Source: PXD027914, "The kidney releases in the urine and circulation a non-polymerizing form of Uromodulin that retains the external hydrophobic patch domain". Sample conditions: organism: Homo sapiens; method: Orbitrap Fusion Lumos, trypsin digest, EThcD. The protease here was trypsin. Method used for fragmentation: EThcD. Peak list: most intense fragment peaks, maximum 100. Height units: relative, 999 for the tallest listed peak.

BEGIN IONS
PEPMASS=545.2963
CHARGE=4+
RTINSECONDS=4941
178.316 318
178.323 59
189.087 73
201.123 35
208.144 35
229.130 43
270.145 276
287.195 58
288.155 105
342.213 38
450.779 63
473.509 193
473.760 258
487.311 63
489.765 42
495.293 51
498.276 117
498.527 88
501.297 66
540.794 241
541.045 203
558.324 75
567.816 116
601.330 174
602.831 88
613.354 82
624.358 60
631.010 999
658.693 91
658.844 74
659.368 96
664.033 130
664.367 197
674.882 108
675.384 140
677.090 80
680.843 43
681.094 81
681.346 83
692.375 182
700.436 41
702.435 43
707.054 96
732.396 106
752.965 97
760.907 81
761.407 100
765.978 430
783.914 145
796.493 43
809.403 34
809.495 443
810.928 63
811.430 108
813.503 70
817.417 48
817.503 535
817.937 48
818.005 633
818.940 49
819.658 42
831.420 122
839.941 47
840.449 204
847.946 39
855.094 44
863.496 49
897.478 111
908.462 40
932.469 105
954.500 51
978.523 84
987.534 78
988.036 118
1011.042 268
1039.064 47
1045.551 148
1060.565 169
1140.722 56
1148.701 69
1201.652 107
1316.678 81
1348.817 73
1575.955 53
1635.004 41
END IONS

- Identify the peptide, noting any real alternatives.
  * STVPVGTGDTLRDHILNNLR (confidence 99%)

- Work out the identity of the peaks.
  847.95 -> y15++; 897.48 -> y16++; 631.01 -> y17+++; 473.51 -> y17++++; 664.03 -> y18+++; 613.35 -> z5; 863.50 -> z7; 978.52 -> z8; 489.77 -> z8++; 567.82 -> z9++; 624.36 -> z10++; 674.88 -> z11++; 732.40 -> z12++; 760.91 -> z13++; 811.43 -> z14++; 839.94 -> z15++; 987.53 -> z18++; 658.69 -> z18+++; 692.38 -> z19+++; 189.09 -> b2; 288.16 -> b3; 558.32 -> c6; 659.37 -> c7; 831.42 -> c9; 932.47 -> c10; 1045.55 -> c11; 1201.65 -> c12; 601.33 -> c12++; 1316.68 -> c13; 658.84 -> c13++; 783.91 -> c15++; 840.45 -> c16++; 954.50 -> c18++; 1011.04 -> c19++; 498.28 -> y4-H2O; 810.93 -> y14-NH3++; 270.15 -> b3-H2O; 540.79 -> parent-H2O++++; 201.12 -> int TV; 473.76 -> y17++++ M+1; 541.05 -> parent-H2O++++ M+1; 664.37 -> y18+++ M+1; 675.38 -> z11++ M+1; 761.41 -> z13++ M+1; 988.04 -> z18++ M+1